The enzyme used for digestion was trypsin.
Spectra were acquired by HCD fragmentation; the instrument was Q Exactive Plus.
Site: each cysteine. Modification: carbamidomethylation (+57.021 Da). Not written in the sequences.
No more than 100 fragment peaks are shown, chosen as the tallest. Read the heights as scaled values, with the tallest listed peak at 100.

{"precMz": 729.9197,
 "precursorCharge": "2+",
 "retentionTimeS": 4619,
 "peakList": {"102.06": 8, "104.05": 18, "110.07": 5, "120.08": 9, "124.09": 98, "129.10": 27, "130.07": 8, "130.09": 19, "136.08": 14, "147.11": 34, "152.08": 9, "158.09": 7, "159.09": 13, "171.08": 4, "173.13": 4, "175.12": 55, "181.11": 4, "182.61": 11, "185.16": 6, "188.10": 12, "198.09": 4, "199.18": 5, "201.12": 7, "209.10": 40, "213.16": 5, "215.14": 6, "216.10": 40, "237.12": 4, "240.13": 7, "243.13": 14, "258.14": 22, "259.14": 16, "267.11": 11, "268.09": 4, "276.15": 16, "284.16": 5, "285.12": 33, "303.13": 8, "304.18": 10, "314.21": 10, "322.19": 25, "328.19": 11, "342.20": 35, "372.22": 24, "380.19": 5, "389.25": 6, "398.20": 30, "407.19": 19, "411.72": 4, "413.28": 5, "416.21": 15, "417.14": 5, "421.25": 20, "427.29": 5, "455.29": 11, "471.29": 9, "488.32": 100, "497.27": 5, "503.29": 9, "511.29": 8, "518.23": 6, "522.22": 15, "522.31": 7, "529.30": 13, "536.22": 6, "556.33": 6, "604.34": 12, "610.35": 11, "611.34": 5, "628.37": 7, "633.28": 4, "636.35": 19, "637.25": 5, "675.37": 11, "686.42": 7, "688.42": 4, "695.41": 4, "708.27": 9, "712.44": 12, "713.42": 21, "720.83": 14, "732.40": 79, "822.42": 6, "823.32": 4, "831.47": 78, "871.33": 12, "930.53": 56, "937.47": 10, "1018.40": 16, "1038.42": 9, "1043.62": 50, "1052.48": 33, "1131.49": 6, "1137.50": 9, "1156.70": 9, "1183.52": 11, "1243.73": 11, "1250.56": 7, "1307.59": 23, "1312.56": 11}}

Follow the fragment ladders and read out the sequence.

Given a precursor m/z of 729.9197 and a charge of 2+, the neutral mass equals 1457.825 Da.

y-ion ladder, read starting at the C-terminus, from H2O plus a proton (19.018):
y1 175.12: +156.10 = R
y(n) 503.29: +328.17 = a gap of unknown composition
y(n) 604.34: +101.05 = T
y(n) 675.37: +71.03 = A
y(n) 732.40: +57.03 = G
y(n) 831.47: +99.07 = V
y(n) 930.53: +99.06 = V
y(n) 1043.62: +113.09 = L/I
y(n) 1156.70: +113.08 = L/I
y(n) 1243.73: +87.03 = S
Spacing between the final y ion and MH+: 215.10 = a gap (could be N + T, or Q + S, in either order)

b ions, from the N-terminus, starting at a proton (1.007):
b2 216.10: +215.09 = a gap (could be N + T, or Q + S, in either order)
b3 303.13: +87.03 = S
b4 416.21: +113.08 = L/I
b5 529.30: +113.09 = L/I
b6 628.37: +99.07 = V

So far the sequence reads {215.09}SLLVVGAT{328.17}R, with masses in place of the unread parts. L = Leu or Ile.

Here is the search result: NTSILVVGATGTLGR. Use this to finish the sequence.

Gap 215.09 -> NT (215.091)
Gap 328.17 -> GTLG (328.175)
The peptide's calculated mass is 1457.820 Da.

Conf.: 99%
Peak identities: [(158.09, "y1-NH3"), (175.12, "y1"), (188.10, "a2"), (198.09, "b2-H2O"), (216.10, "b2"), (285.12, "b3-H2O"), (303.13, "b3"), (314.21, "int SIL"), (398.20, "b4-H2O"), (413.28, "int SILV"), (416.21, "b4"), (503.29, "y5"), (511.29, "b5-H2O"), (522.31, "y11^2"), (529.30, "b5"), (604.34, "y6"), (610.35, "b6-H2O"), (611.34, "b6-NH3"), (628.37, "b6"), (675.37, "y7"), (732.40, "y8"), (831.47, "y9"), (930.53, "y10"), (1043.62, "y11"), (1156.70, "y12"), (1243.73, "y13")]